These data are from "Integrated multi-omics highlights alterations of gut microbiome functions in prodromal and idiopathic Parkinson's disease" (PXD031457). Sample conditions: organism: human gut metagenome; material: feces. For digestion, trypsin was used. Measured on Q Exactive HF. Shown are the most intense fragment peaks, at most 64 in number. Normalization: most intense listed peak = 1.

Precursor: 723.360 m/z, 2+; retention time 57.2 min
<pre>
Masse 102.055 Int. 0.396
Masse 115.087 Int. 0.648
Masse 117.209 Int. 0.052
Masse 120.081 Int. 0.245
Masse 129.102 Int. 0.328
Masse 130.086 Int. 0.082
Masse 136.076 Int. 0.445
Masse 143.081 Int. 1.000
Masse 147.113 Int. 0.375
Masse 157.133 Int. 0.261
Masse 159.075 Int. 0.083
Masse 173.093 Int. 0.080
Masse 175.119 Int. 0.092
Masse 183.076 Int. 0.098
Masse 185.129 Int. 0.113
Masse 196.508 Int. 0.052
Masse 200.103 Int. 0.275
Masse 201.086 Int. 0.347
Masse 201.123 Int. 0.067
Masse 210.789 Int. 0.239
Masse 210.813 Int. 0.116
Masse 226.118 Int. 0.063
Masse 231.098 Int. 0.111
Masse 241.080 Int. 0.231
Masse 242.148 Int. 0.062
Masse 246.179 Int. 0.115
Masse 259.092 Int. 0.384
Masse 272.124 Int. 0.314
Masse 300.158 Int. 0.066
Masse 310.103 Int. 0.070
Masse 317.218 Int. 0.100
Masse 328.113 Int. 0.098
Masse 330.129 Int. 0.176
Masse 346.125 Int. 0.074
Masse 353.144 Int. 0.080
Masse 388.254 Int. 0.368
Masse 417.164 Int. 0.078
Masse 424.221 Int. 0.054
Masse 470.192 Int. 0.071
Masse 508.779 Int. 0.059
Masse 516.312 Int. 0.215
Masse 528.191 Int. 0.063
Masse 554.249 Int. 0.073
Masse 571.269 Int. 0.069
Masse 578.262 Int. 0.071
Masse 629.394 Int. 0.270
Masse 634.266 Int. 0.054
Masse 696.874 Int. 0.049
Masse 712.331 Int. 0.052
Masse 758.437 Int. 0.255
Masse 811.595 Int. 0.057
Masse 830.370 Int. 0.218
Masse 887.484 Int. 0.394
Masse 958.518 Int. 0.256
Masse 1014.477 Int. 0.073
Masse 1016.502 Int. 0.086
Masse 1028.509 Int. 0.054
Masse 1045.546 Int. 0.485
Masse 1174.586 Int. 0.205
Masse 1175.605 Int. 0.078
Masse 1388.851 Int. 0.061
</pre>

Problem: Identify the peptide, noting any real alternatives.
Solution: AAEESAEELQAAVK
Assignment confidence: 0.99

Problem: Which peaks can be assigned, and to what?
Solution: b(2) (143.08), a(2) (115.09), y(10) (1045.55), immonium E (102.06), y(8) (887.48), internal EE (259.09), y(1) (147.11), y(4) (388.25), internal AE (201.09), y(1)-H2O (129.10), b(3) (272.12), internal QA (200.10), y(6) (629.39), y(9) (958.52), y(7) (758.44), internal EE-H2O (241.08), y(5) (516.31), y(11) (1174.59), internal AEE (330.13), y(2) (246.18), internal EE-CO (231.10), y(3) (317.22), internal EES-H2O (328.11), internal AE-H2O (183.08), internal SA (159.08), y(1)-NH3 (130.09), internal AE-CO (173.09), internal EES (346.13), b(5)-H2O (470.19), internal LQ (242.15)

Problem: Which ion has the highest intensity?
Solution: m/z 143.081 is assigned as b(2), that is, the first 2 residues (AA), charge 1+.